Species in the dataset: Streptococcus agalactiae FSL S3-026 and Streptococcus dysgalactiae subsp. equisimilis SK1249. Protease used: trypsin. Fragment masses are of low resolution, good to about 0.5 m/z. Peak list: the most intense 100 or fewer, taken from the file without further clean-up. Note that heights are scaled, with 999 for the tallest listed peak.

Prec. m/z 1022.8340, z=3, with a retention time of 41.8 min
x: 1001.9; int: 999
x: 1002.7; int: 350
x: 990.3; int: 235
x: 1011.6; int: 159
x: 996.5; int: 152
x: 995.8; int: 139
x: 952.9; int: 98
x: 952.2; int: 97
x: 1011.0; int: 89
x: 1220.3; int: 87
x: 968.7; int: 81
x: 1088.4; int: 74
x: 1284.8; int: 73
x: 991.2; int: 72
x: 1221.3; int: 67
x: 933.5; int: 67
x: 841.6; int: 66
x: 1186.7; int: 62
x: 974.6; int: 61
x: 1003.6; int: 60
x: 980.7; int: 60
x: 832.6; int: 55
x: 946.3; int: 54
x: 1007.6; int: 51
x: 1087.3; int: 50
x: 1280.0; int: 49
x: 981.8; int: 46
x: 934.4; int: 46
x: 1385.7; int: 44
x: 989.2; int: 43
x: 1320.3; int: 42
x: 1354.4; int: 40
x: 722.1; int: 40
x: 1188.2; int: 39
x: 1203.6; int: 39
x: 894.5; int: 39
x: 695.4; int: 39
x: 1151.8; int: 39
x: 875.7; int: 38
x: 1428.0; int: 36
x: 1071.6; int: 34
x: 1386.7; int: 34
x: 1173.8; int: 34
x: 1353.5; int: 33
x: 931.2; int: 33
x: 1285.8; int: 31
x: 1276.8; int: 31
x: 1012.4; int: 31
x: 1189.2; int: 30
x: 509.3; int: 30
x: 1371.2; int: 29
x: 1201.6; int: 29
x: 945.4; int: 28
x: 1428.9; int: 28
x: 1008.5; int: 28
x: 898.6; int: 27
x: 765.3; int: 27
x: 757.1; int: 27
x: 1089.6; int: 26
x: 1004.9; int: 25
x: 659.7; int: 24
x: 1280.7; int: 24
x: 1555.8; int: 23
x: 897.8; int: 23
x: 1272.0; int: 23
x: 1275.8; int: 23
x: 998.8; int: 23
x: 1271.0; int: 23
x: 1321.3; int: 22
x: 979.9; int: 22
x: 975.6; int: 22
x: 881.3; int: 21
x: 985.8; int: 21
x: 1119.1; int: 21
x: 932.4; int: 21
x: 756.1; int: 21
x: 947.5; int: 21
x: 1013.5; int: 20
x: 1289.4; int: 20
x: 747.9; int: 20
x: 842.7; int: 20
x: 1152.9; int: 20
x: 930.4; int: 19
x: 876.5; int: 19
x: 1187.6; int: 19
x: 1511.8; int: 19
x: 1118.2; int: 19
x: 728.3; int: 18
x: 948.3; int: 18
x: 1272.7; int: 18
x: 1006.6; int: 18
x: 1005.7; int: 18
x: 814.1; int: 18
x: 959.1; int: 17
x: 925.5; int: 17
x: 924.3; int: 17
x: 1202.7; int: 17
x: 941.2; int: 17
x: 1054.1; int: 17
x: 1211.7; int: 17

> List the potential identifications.
IVNTAEHELGHALGLGHNDQQHSVM(+15.99)QSK (firm)

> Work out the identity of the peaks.
m/z 1001.9: y18++
m/z 990.3: b19++
m/z 952.2: y26+++
m/z 1220.3: y22++
m/z 1088.4: y9
m/z 1284.8: y23++
m/z 933.5: y17++
m/z 841.6: y15++
m/z 1007.6: b9
m/z 1385.7: b13
m/z 1320.3: y24++
m/z 1203.6: y10
m/z 894.5: b8
m/z 695.4: y6
m/z 1386.7: b13 iso1
m/z 509.3: y4
m/z 1201.6: b11
m/z 1008.5: b9 iso1
m/z 765.3: b7
m/z 1089.6: y9 iso1
m/z 1555.8: b15
m/z 1202.7: b11 iso1

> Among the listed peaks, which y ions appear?
y4, y6, y9, y10, y15, y17, y18, y22, y23, y24 and y26.

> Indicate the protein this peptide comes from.
Matrixin (NCTC8184_01257, A0AB38VM93, Streptococcus agalactiae), residues 190 to 217 (other genes whose proteins hold it: 6).

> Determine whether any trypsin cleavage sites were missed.
Zero.

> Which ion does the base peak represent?
m/z: 1001.9 | Ion: y18++ | Description: the last 18 residues (HALGLGHNDQQHSVMQSK), charge 2+